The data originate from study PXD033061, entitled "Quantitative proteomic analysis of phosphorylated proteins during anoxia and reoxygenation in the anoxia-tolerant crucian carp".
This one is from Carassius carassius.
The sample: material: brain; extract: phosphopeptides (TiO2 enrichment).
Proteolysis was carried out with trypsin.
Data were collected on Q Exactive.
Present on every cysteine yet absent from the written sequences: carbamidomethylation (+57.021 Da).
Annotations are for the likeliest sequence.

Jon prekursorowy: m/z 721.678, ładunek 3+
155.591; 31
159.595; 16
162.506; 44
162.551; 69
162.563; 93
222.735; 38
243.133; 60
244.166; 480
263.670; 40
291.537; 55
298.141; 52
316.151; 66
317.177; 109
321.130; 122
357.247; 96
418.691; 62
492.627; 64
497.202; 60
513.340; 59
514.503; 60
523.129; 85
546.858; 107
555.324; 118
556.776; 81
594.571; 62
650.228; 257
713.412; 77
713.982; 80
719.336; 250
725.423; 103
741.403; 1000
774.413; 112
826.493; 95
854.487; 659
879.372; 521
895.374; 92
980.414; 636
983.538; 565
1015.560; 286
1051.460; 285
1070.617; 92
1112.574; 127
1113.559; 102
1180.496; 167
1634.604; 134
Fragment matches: 243.133 = internal LE, 244.166 = y2, 298.141 = internal SDL-H2O, 316.151 = internal SDL, 357.247 = y3, 523.129 = internal CCSD, 555.324 = b5, 713.412 = a6, 719.336 = y6, 741.403 = b6, 826.493 = a7, 854.487 = b7, 879.372 = y7, 895.374 = b15-NH3²⁺, 980.414 = y8, 983.538 = b8, 1051.460 = y9, 1112.574 = b9, 1180.496 = y10
Assignment: RPTLSWLEEATCCSDLPK (confident, 99%)
Formula: C92H147N25O31S2; Intensity explained: 70%; Bonds covered: 10 of 17; Residues the ladder does not order: R1-S5, C13-D15, P17-K18